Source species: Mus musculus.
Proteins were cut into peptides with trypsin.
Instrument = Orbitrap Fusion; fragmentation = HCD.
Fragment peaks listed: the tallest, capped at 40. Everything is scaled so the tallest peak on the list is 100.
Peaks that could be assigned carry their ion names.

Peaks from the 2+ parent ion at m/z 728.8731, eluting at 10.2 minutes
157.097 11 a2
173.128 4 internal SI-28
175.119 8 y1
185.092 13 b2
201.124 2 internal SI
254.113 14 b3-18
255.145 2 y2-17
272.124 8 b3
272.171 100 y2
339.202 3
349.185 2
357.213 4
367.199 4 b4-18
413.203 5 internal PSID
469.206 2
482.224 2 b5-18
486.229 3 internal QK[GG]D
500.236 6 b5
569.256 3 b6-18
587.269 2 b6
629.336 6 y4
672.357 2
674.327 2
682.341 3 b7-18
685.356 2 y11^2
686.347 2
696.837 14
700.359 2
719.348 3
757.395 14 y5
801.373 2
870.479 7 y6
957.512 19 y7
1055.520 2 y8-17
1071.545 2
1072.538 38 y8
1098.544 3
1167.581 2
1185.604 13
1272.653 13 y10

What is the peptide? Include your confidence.
SPSIDSIQK[GG]DPR, 99%

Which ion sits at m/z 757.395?
The ion observed at m/z 757.395 is y5. It represents the last 5 residues (QKDPR), charge 1+.

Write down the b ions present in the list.
b2, b3, b5 and b6.

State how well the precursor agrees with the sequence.
Calculation gives m/z 728.8732, hence an error of -0.1 ppm.